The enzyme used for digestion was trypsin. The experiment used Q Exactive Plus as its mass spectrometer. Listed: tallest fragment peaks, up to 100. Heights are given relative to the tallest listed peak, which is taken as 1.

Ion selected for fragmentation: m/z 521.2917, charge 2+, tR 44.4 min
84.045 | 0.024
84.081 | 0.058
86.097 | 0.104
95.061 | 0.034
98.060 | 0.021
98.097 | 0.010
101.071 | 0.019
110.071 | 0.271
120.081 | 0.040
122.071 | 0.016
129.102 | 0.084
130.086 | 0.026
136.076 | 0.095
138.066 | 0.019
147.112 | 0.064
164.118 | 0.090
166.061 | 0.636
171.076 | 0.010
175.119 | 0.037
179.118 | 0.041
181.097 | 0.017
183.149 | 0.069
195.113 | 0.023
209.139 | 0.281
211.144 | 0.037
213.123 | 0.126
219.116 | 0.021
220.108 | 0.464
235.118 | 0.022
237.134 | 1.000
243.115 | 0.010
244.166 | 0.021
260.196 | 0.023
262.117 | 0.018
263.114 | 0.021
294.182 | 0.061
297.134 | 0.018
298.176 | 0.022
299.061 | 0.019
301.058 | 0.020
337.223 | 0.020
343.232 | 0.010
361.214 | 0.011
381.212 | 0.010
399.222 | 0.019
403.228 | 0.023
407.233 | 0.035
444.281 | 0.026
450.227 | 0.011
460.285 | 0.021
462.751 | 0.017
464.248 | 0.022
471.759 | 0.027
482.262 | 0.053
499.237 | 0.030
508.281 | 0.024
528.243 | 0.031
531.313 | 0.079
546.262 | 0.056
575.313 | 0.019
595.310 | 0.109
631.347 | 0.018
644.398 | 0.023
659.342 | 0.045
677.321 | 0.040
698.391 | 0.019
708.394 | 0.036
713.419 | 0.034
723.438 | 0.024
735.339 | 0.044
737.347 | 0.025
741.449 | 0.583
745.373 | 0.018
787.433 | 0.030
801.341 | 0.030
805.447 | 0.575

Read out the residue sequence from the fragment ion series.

The precursor m/z of 521.2917 at charge 2+ translates to a neutral mass of 1040.569 Da.

y series, reading in from the C-terminus, initial value water plus a proton (19.018):
y1 147.112: +128.094 = K
y2 260.196: +113.084 = L/I
y3 407.233: +147.037 = M(+15.99)
y4 508.281: +101.048 = T
y5 595.310: +87.029 = S
y6 708.394: +113.084 = L/I
y7 805.447: +97.053 = P
From the last y ion up to MH+: 236.13 = a gap (could be H + V, in either order)

Combined: [gap 236.13]PLSTM(ox)LK. These steps give only the mass of each gap. L stands for leucine or isoleucine, which have the same mass.

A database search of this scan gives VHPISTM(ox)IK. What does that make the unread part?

236.13 = VH (calculated 236.127)
Its calculated mass is 1040.569 Da, and the precursor gives 1040.569.

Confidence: secure
Peak assignments: 147.11 y1 | 260.20 y2 | 407.23 y3 | 508.28 y4 | 595.31 y5 | 708.39 y6 | 805.45 y7 | 403.23 y7++ | 471.76 y8++ | 237.13 b2 | 129.10 y1-H2O | 130.09 y1-NH3 | 343.23 y3-CH4SO | 444.28 y4-CH4SO | 531.31 y5-CH4SO | 644.40 y6-CH4SO | 741.45 y7-CH4SO | 787.43 y7-H2O | 462.75 y8-H2O++ | 209.14 a2 | 183.15 int. PI-CO | 211.14 int. PI | 235.12 int. HP | 298.18 int. PIS | 399.22 int. PIST | 546.26 int. PISTM(ox) | 659.34 int. PISTM(ox)I | 84.08 immonium K-NH3 | 86.10 immonium L/I | 110.07 immonium H